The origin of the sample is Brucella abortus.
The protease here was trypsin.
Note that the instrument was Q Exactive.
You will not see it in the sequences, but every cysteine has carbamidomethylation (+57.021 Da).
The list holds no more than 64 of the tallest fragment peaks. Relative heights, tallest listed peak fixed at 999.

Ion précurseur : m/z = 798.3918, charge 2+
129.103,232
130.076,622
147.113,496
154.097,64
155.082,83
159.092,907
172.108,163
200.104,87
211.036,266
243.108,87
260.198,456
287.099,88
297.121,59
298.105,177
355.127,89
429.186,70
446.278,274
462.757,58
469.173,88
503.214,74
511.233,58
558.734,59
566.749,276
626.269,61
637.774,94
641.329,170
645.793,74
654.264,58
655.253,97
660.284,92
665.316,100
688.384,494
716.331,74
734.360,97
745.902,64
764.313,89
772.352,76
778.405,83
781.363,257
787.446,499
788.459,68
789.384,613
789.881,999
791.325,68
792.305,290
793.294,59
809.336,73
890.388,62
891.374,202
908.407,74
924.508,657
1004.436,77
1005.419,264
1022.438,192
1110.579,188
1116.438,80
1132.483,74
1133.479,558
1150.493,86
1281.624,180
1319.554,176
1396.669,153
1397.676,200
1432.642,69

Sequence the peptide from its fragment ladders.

Given a precursor m/z of 798.3918 and a charge of 2+, the neutral mass equals 1594.769 Da.

The y-ion series, read from the C-terminus, with a start of 19.018 (water plus a proton):
y1 147.113: +128.095 = K
y2 260.198: +113.085 = L/I
y3 446.278: +186.080 = W
y5 688.384: +242.106 = possibly N + Q
y6 787.446: +99.062 = V
y7 924.508: +137.062 = H
y8 1110.579: +186.071 = W
y? 1396.669: +286.090 = a gap, not read here
Delta (MH+ - last y): 199.11 = possibly A + Q

Here is the b series, read from the N-terminus and starting from a proton (1.007):
b2 200.104: +199.097 = possibly A + Q
b? 809.336: +609.232 = a gap, not read here
b? 908.407: +99.071 = V
b? 1022.438: +114.031 = N
b? 1150.493: +128.055 = Q
From the final b ion to the full peptide (MH+, water subtracted): 427.27 = a gap, not read here

The steps fix <199.097><286.090>WHVNQWLK, where a mass stands for residues that they leave open. L is written for L/I.

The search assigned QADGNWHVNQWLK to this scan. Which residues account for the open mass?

QA accounts for the 199.097 gap (calc. 199.096).
DGN accounts for the 286.090 gap (calc. 286.091).
Its calculated mass is 1594.764 Da, and the precursor gives 1594.769.

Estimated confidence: 99%
Peak annotations: 147.113 (y1), 260.198 (y2), 446.278 (y3), 688.384 (y5), 787.446 (y6), 924.508 (y7), 462.757 (y7++), 1110.579 (y8), 641.329 (y10++), 1396.669 (y11), 734.360 (y12++), 200.104 (b2), 809.336 (b7), 908.407 (b8), 1022.438 (b9), 1150.493 (b10), 129.103 (y1-H2O), 297.121 (b3-H2O), 298.105 (b3-NH3), 355.127 (b4-NH3), 469.173 (b5-NH3), 654.264 (b6-H2O), 655.253 (b6-NH3), 791.325 (b7-H2O), 792.305 (b7-NH3), 890.388 (b8-H2O), 891.374 (b8-NH3), 1004.436 (b9-H2O), 1005.419 (b9-NH3), 503.214 (b9-NH3++), 1132.483 (b10-H2O), 1133.479 (b10-NH3), 566.749 (b10-H2O++), 1319.554 (b11-NH3), 660.284 (b11-NH3++), 1432.642 (b12-NH3), 716.331 (b12-H2O++), 172.108 (a2), 789.384 (precursor-H2O++), 789.881 (precursor-NH3++), 243.108 (internal NQ), 287.099 (internal DGN), 429.186 (internal NQW), 159.092 (W immonium), 1397.676 (y11 isotope)